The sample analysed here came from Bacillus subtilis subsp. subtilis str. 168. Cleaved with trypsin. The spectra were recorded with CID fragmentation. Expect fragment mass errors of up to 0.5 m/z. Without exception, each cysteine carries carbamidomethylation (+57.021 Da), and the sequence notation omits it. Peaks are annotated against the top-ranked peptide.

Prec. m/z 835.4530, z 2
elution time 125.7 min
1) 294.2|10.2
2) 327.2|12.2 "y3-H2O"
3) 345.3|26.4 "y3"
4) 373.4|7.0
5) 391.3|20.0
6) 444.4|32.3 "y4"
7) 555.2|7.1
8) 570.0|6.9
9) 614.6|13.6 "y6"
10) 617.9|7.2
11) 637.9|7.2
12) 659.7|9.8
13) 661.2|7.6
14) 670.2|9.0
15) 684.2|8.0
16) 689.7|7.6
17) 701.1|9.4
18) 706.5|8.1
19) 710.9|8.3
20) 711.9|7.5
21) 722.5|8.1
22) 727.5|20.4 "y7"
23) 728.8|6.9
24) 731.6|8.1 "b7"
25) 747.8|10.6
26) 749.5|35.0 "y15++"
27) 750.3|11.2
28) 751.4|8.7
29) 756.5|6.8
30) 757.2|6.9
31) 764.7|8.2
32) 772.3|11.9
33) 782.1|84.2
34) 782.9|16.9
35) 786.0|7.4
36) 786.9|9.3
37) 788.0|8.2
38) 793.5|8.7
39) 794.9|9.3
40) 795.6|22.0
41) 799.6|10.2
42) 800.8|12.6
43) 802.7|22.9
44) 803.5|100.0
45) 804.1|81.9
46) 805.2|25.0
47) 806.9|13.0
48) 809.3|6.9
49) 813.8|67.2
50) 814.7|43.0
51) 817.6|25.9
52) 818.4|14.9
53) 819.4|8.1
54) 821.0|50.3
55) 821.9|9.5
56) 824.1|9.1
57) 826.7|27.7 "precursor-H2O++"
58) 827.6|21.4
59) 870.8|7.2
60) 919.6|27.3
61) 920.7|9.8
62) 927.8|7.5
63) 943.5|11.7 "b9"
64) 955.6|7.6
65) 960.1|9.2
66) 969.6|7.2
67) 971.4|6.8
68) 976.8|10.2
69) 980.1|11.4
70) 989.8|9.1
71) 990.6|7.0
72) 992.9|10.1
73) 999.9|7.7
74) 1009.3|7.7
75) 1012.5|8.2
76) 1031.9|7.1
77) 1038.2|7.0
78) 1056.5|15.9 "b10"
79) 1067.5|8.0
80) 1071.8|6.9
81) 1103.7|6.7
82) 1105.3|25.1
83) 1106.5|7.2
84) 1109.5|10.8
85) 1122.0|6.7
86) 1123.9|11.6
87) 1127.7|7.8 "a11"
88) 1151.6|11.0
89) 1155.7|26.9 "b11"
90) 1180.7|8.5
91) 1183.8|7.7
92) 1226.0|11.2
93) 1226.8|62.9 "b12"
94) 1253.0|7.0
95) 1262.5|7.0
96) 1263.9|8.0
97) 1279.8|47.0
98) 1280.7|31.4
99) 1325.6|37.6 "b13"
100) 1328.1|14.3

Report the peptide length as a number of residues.
The peptide has 16 residues.

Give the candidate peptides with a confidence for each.
(+43.01)-EAVSDADVIIVAVPTK
P(correct): 0.85